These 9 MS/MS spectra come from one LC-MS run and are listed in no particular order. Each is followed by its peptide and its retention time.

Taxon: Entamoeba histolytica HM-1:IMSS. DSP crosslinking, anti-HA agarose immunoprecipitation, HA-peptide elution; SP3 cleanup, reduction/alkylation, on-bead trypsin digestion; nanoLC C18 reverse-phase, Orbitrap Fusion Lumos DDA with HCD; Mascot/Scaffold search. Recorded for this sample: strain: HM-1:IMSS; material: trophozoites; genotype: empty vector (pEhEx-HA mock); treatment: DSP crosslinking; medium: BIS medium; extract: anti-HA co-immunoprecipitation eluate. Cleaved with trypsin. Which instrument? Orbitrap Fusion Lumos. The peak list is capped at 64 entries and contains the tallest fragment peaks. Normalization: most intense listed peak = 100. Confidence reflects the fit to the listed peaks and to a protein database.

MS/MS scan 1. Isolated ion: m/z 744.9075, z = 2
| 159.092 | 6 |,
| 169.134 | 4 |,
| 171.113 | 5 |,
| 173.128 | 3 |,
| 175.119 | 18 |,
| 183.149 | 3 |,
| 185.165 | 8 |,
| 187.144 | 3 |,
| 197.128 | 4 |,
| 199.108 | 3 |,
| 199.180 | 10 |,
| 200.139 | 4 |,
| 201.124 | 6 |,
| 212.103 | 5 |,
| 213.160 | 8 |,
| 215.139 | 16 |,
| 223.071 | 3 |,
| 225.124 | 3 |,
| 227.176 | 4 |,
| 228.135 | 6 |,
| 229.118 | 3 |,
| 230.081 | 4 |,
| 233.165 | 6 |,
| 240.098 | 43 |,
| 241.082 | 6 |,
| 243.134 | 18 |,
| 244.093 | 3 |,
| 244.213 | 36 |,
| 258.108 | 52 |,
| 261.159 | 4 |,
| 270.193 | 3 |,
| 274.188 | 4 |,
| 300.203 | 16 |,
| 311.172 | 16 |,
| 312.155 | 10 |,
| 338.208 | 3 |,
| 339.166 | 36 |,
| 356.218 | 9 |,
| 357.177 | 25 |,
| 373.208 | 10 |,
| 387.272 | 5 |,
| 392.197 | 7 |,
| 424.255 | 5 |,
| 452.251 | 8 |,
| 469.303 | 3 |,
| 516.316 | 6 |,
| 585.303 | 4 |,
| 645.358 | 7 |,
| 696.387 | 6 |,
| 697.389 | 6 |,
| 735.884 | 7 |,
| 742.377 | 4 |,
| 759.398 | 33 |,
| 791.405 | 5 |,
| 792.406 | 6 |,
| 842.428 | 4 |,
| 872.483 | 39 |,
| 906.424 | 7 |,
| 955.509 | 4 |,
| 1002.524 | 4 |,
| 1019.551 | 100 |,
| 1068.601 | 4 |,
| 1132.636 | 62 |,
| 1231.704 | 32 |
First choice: EQVIFLNEEIVR
Match probability: 99%
Marked peaks: [(175.119, "y1"), (274.188, "y2"), (387.272, "y3"), (516.316, "y4"), (645.358, "y5"), (759.398, "y6"), (872.483, "y7"), (1019.551, "y8"), (1132.636, "y9"), (1231.704, "y10"), (258.108, "b2"), (357.177, "b3"), (742.377, "y6-NH3"), (1002.524, "y8-NH3"), (240.098, "b2-H2O"), (241.082, "b2-NH3"), (339.166, "b3-H2O"), (452.251, "b4-H2O"), (185.165, "int. VI-CO"), (200.139, "int. QV-CO"), (213.160, "int. VI"), (215.139, "int. EI-CO"), (225.124, "int. EI-H2O"), (228.135, "int. QV"), (233.165, "int. IF-CO"), (243.134, "int. EI"), (244.093, "int. NE"), (261.159, "int. IF")]
tR = 71.0 min

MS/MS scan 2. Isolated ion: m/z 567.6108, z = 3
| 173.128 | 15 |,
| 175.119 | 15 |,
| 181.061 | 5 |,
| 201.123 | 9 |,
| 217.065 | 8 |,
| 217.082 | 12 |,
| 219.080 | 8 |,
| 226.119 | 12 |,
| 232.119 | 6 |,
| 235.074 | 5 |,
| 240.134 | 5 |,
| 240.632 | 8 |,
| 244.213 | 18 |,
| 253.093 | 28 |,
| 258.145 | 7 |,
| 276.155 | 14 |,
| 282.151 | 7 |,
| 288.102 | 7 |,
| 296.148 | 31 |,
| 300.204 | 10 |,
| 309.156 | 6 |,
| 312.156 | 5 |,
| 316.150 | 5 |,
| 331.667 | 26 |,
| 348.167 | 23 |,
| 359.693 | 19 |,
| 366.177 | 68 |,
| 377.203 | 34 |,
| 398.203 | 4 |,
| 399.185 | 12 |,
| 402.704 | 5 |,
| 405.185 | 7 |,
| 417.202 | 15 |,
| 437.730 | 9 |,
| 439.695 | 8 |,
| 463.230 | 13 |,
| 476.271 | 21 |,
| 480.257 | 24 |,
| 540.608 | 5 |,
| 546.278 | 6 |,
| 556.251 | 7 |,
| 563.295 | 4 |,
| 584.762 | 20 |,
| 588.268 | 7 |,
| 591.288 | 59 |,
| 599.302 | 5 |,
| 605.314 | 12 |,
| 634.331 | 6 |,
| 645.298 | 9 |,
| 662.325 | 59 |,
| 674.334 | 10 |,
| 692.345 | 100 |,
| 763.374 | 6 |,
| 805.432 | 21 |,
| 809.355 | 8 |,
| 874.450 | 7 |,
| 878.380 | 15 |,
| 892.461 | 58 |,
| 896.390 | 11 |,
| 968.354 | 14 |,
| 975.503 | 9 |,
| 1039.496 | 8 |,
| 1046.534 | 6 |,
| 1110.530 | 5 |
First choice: HDLPQAM(ox)SISEVTEK
Match probability: 99%
Marked peaks: [(276.155, "y2"), (377.203, "y3"), (476.271, "y4"), (605.314, "y5"), (692.345, "y6"), (805.432, "y7"), (892.461, "y8"), (1039.496, "y9"), (1110.530, "y10"), (253.093, "b2"), (366.177, "b3"), (463.230, "b4"), (232.119, "b4^2"), (591.288, "b5"), (296.148, "b5^2"), (662.325, "b6"), (331.667, "b6^2"), (809.355, "b7"), (405.185, "b7^2"), (896.390, "b8"), (258.145, "y2-H2O"), (674.334, "y6-H2O"), (874.450, "y8-H2O"), (437.730, "y8-H2O^2"), (975.503, "y9-CH4SO"), (1046.534, "y10-CH4SO"), (348.167, "b3-H2O"), (645.298, "b6-NH3"), (878.380, "b8-H2O"), (439.695, "b8-H2O^2"), (563.295, "a5"), (634.331, "a6"), (546.278, "prec-CH4SO^3"), (173.128, "int. SI-CO"), (201.123, "int. SI"), (217.065, "int. M(ox)S-H2O"), (217.082, "int. SE"), (219.080, "int. AM(ox)"), (226.119, "int. PQ"), (235.074, "int. M(ox)S"), (316.150, "int. SEV")]
tR = 45.2 min

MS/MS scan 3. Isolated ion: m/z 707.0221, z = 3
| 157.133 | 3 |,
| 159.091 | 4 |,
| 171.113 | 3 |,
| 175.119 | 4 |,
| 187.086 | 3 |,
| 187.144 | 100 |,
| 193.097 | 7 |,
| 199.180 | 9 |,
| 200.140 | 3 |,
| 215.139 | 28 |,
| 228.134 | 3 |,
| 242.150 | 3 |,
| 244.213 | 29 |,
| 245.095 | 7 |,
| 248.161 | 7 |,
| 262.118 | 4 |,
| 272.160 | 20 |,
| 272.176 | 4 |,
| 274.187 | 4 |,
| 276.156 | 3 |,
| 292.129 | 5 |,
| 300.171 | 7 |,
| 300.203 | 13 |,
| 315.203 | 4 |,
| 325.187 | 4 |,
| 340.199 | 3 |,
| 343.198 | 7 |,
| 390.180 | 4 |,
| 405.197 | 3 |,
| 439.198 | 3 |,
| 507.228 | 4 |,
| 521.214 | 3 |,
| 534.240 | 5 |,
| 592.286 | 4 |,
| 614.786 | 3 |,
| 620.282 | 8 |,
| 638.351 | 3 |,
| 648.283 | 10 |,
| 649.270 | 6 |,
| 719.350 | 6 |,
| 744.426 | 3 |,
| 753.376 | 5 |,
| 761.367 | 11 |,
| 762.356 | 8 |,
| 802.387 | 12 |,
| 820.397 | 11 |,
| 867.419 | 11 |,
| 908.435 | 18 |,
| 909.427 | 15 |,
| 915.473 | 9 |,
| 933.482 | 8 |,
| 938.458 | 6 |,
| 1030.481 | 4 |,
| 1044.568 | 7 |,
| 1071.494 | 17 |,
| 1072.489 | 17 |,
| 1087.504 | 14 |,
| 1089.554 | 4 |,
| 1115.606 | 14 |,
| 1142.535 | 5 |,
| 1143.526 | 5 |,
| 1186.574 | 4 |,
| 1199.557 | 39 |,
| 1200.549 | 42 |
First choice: YGYHVVTIVGYNDNYITK
Match probability: 99%
Marked peaks: [(248.161, "y2"), (638.351, "y5"), (753.376, "y6"), (867.419, "y7"), (1030.481, "y8"), (1087.504, "y9"), (1186.574, "y10"), (521.214, "b4"), (620.282, "b5"), (719.350, "b6"), (820.397, "b7"), (933.482, "b8"), (507.228, "y8-NH3^2"), (802.387, "b7-H2O"), (915.473, "b8-H2O"), (193.097, "a2"), (592.286, "a5")]
Another precursor seems to contribute: TLGAYFINEEEK (2+, m/z 707.35): b2 215.139, b3 272.160, y2 276.156, b4 343.198, y3 405.197, y4 534.240, y5 648.283, y6 761.367, y7 908.435, y8 1071.494, y9 1142.535, y10 1199.557
tR = 63.8 min

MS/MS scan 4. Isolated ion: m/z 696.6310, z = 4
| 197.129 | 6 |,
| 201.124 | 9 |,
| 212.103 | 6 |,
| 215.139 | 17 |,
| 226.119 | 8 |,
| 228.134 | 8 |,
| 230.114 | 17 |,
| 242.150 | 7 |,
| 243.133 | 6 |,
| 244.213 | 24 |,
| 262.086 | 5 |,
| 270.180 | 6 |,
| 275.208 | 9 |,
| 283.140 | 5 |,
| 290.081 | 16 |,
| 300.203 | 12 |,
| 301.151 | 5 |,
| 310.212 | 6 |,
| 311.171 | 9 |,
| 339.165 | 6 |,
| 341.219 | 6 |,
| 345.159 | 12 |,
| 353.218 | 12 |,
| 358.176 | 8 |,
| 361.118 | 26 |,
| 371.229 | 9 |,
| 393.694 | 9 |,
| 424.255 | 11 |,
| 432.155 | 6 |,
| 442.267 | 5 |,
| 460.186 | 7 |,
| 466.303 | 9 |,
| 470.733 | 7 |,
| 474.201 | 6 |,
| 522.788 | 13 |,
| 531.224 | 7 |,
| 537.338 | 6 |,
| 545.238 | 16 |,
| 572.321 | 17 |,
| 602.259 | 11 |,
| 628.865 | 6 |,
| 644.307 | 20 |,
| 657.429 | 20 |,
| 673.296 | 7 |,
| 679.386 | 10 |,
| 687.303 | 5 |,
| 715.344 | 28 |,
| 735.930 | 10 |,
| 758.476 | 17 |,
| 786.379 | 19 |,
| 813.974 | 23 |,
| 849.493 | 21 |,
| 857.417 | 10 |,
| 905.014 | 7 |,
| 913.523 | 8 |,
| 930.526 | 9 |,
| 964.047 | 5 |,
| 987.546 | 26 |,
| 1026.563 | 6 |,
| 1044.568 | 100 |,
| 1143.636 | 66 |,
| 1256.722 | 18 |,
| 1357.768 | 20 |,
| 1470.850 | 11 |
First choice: ALC(cam)EAVAAATQAGVLTIVGGGDTPTALKK
Match probability: 99%
Marked peaks: [(275.208, "y2"), (657.429, "y6"), (758.476, "y7"), (930.526, "y9"), (987.546, "y10"), (1044.568, "y11"), (522.788, "y11^2"), (1143.636, "y12"), (572.321, "y12^2"), (1256.722, "y13"), (628.865, "y13^2"), (1357.768, "y14"), (679.386, "y14^2"), (1470.850, "y15"), (735.930, "y15^2"), (813.974, "y17^2"), (849.493, "y18^2"), (913.523, "y19^2"), (964.047, "y20^2"), (345.159, "b3"), (474.201, "b4"), (545.238, "b5"), (644.307, "b6"), (715.344, "b7"), (786.379, "b8"), (857.417, "b9"), (371.229, "y7-NH3^2"), (1026.563, "y11-H2O"), (905.014, "y19-NH3^2"), (197.129, "int. LT-H2O"), (212.103, "int. TQ-H2O"), (215.139, "int. LT"), (228.134, "int. AGV"), (230.114, "int. TQ"), (242.150, "int. AVA"), (262.086, "int. C(cam)E-CO"), (270.180, "int. GVL"), (283.140, "int. ATQ-H2O"), (290.081, "int. C(cam)E"), (301.151, "int. ATQ"), (341.219, "int. AGVL"), (361.118, "int. C(cam)EA"), (460.186, "int. C(cam)EAV")]
tR = 81.3 min

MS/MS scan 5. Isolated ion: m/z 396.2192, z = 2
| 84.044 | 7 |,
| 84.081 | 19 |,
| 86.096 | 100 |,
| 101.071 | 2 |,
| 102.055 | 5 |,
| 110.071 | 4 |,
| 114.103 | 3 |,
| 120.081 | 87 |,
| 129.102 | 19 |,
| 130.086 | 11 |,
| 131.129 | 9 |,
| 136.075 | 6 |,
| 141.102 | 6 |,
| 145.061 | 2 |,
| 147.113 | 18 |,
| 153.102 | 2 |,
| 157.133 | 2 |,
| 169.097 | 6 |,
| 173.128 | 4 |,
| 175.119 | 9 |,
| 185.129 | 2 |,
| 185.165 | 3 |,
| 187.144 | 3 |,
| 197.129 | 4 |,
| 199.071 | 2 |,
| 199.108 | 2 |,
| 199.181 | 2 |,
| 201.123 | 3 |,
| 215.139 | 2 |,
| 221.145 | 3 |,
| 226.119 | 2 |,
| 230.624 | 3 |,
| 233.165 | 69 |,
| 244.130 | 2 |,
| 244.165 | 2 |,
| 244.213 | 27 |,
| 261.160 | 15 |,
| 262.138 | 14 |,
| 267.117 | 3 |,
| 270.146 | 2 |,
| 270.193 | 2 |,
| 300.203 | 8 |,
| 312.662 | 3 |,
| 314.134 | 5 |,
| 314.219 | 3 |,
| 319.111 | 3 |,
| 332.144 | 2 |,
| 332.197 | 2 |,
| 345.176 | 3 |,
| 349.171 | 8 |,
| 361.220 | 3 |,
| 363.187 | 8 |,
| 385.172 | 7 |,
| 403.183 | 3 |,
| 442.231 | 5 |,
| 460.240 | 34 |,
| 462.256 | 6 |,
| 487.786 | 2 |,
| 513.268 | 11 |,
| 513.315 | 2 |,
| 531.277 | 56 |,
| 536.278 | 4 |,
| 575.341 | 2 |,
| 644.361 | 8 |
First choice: FIAPTDK
Match probability: 99%
Marked peaks: [(147.113, "y1"), (262.138, "y2"), (363.187, "y3"), (460.240, "y4"), (230.624, "y4^2"), (531.277, "y5"), (644.361, "y6"), (261.160, "b2"), (332.197, "b3"), (129.102, "y1-H2O"), (130.086, "y1-NH3"), (244.130, "y2-H2O"), (345.176, "y3-H2O"), (442.231, "y4-H2O"), (513.268, "y5-H2O"), (233.165, "a2"), (141.102, "int. AP-CO"), (157.133, "int. IA-CO"), (169.097, "int. AP"), (185.129, "int. IA"), (199.108, "int. PT"), (270.146, "int. APT"), (314.134, "int. PTD"), (385.172, "int. APTD"), (84.081, "Imm-K-NH3"), (86.096, "Imm-L/I"), (120.081, "Imm-F")]
tR = 33.6 min

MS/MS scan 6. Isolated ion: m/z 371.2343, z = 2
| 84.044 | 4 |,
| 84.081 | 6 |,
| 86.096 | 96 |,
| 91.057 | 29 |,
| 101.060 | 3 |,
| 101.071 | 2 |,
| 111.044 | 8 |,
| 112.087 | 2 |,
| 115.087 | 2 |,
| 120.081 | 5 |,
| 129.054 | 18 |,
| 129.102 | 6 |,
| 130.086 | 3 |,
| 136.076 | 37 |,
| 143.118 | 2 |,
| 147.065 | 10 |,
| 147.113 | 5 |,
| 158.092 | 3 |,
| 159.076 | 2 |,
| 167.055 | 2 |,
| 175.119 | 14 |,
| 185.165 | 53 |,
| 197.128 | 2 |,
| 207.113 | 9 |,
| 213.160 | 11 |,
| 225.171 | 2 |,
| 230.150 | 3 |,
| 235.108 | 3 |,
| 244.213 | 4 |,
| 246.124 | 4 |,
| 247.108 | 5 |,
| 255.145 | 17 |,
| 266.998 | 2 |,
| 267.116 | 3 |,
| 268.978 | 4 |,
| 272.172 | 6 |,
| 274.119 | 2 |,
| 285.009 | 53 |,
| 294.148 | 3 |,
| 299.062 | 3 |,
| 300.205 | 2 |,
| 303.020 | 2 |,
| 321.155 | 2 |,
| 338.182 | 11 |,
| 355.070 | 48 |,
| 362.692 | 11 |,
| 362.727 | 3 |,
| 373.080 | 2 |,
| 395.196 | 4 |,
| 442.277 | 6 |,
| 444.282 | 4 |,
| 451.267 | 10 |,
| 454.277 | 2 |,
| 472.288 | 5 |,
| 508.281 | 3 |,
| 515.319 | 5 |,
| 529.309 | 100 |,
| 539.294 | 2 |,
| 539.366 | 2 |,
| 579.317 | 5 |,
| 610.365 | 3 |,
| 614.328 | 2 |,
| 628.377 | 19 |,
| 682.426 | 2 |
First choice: IVSAVPR
Match probability: 98%
Marked peaks: [(175.119, "y1"), (272.172, "y2"), (442.277, "y4"), (529.309, "y5"), (628.377, "y6"), (213.160, "b2"), (158.092, "y1-NH3"), (255.145, "y2-NH3"), (610.365, "y6-H2O"), (185.165, "a2"), (159.076, "int. SA"), (197.128, "int. VP"), (86.096, "Imm-L/I"), (112.087, "Imm-R-NH3")]
tR = 31.6 min

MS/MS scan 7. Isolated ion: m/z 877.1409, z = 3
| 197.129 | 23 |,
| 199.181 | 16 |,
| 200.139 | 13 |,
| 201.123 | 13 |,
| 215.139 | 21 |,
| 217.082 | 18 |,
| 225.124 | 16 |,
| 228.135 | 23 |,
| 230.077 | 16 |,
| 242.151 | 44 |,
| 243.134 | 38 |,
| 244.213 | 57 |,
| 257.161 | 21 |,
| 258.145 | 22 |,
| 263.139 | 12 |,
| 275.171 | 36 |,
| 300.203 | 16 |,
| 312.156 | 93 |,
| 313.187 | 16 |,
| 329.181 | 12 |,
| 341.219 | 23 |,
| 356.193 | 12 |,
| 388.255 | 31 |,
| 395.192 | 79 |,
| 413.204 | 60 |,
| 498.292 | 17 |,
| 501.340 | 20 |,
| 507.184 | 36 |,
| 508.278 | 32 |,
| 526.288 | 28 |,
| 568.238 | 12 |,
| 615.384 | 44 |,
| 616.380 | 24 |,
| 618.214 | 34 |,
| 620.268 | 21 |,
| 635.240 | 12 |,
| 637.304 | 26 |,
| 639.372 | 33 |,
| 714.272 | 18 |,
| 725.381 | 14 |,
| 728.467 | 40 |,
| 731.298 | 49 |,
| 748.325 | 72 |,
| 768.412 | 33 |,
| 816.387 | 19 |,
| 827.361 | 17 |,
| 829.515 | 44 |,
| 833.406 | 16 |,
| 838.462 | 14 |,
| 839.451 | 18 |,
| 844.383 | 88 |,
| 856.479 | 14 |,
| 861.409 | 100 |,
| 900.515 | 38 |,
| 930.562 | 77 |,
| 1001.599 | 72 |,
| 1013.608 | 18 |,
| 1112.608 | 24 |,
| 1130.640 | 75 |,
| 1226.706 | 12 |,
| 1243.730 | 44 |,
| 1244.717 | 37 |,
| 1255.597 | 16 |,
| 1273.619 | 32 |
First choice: IQNDNYIPVDTLLEATTINLLQK
Match probability: 99%
Marked peaks: [(275.171, "y2"), (388.255, "y3"), (501.340, "y4"), (615.384, "y5"), (728.467, "y6"), (829.515, "y7"), (930.562, "y8"), (1001.599, "y9"), (1130.640, "y10"), (1243.730, "y11"), (839.451, "y22^3"), (242.151, "b2"), (356.193, "b3"), (748.325, "b6"), (861.409, "b7"), (257.161, "y2-H2O"), (258.145, "y2-NH3"), (1226.706, "y11-NH3"), (225.124, "b2-NH3"), (568.238, "b5-NH3"), (731.298, "b6-NH3"), (844.383, "b7-NH3"), (1255.597, "b11-H2O"), (197.129, "int. PV"), (200.139, "int. IN-CO"), (215.139, "int. TL"), (217.082, "int. DT"), (228.135, "int. IN"), (230.077, "int. ND"), (243.134, "int. LE"), (312.156, "int. PVD"), (329.181, "int. TIN"), (341.219, "int. INL"), (413.204, "int. PVDT"), (507.184, "int. NDNY"), (526.288, "int. PVDTL"), (639.372, "int. PVDTLL")]
tR = 91.1 min

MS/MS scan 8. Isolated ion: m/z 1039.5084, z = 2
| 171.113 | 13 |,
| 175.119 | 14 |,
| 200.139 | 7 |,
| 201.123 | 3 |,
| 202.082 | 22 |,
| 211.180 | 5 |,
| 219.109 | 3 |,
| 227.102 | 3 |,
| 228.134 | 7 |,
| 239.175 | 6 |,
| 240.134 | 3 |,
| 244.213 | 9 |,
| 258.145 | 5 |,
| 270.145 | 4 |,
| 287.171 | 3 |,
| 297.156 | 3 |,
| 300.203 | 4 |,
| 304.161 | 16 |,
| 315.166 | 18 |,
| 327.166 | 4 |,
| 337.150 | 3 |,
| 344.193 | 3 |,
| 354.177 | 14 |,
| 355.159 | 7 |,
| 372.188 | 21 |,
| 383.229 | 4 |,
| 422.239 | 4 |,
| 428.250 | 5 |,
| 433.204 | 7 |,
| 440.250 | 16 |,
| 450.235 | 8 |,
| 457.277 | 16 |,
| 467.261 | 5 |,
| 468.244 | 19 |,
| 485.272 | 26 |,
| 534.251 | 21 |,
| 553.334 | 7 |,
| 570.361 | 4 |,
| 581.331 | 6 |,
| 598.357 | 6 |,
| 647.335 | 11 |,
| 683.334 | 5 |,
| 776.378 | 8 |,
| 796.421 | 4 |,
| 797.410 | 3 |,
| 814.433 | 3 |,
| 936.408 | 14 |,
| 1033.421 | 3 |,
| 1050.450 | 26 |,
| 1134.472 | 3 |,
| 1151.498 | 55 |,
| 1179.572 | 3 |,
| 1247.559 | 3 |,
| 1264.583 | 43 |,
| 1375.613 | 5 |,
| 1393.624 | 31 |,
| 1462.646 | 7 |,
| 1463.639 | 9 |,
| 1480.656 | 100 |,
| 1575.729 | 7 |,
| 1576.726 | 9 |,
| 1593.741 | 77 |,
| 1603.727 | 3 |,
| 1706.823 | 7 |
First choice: GISNILSELTNC(cam)EITEER
Match probability: 99%
Marked peaks: [(175.119, "y1"), (304.161, "y2"), (433.204, "y3"), (534.251, "y4"), (647.335, "y5"), (776.378, "y6"), (936.408, "y7"), (1050.450, "y8"), (1151.498, "y9"), (1264.583, "y10"), (1393.624, "y11"), (1480.656, "y12"), (1593.741, "y13"), (1706.823, "y14"), (171.113, "b2"), (258.145, "b3"), (372.188, "b4"), (485.272, "b5"), (598.357, "b6"), (814.433, "b8"), (1033.421, "y8-NH3"), (1134.472, "y9-NH3"), (1247.559, "y10-NH3"), (1375.613, "y11-H2O"), (1462.646, "y12-H2O"), (1463.639, "y12-NH3"), (1575.729, "y13-H2O"), (1576.726, "y13-NH3"), (240.134, "b3-H2O"), (354.177, "b4-H2O"), (355.159, "b4-NH3"), (467.261, "b5-H2O"), (468.244, "b5-NH3"), (581.331, "b6-NH3"), (796.421, "b8-H2O"), (797.410, "b8-NH3"), (344.193, "a4"), (457.277, "a5"), (570.361, "a6"), (200.139, "int. NI-CO"), (201.123, "int. IS"), (202.082, "int. SN"), (228.134, "int. NI"), (297.156, "int. ISN-H2O"), (315.166, "int. ISN"), (428.250, "int. ISNI")]
tR = 83.9 min

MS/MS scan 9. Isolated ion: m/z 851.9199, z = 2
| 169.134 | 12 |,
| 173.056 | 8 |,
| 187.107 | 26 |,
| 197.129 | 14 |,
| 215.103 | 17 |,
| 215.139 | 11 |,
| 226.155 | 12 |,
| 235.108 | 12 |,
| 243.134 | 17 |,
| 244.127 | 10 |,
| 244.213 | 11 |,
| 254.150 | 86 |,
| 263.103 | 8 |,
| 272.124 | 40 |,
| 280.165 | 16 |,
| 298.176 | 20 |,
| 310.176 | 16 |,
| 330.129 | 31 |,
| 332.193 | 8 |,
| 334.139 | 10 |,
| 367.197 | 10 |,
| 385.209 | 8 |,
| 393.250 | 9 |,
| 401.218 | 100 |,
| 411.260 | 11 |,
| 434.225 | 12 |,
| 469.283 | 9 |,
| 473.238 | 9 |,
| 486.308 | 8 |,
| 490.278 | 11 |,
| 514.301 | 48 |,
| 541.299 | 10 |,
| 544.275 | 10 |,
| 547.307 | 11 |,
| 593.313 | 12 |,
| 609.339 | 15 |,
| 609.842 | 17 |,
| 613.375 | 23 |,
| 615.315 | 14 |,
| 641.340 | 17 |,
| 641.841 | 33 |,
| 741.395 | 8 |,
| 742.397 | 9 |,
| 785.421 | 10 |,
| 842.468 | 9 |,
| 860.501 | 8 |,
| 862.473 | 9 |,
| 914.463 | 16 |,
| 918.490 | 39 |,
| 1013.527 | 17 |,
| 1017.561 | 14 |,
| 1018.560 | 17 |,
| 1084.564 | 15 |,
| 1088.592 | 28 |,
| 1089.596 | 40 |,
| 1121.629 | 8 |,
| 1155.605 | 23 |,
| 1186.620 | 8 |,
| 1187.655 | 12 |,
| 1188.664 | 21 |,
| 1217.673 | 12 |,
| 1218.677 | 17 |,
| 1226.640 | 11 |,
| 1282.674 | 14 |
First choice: DVDFAAAVEAVAAYYK
Match probability: 99%
Marked peaks: [(310.176, "y2"), (473.238, "y3"), (544.275, "y4"), (615.315, "y5"), (785.421, "y7"), (914.463, "y8"), (1013.527, "y9"), (1084.564, "y10"), (1155.605, "y11"), (1226.640, "y12"), (215.103, "b2"), (330.129, "b3"), (187.107, "a2")]
tR = 90.1 min